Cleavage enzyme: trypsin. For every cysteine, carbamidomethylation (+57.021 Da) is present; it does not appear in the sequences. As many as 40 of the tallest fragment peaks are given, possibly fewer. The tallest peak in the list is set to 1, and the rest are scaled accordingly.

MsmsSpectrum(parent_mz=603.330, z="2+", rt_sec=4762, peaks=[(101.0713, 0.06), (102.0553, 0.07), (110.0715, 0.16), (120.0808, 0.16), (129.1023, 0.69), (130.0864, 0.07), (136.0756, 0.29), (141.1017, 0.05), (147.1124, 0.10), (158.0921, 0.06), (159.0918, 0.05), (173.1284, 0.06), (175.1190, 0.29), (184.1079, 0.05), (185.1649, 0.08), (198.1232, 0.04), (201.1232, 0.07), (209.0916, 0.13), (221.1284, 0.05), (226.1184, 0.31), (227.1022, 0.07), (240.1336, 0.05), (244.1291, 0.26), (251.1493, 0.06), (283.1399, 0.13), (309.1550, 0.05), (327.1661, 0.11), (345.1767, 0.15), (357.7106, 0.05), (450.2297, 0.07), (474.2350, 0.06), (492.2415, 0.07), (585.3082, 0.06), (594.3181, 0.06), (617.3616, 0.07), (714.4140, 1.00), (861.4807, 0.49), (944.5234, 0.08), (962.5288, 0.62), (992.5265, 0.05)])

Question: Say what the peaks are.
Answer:
mz,ion
102.0553,imm(E)
120.0808,imm(F)
158.0921,y1-NH3
175.1190,y1
226.1184,b2-H2O
227.1022,b2-NH3
244.1291,b2
327.1661,b3-H2O
345.1767,b3
357.7106,y6²⁺
474.2350,b4-H2O
492.2415,b4
594.3181,precursor-H2O²⁺
617.3616,y5
714.4140,y6
861.4807,y7
944.5234,y8-H2O
962.5288,y8

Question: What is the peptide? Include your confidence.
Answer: DKTFPSEILR - 0.99

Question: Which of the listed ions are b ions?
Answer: b2, b3 and b4.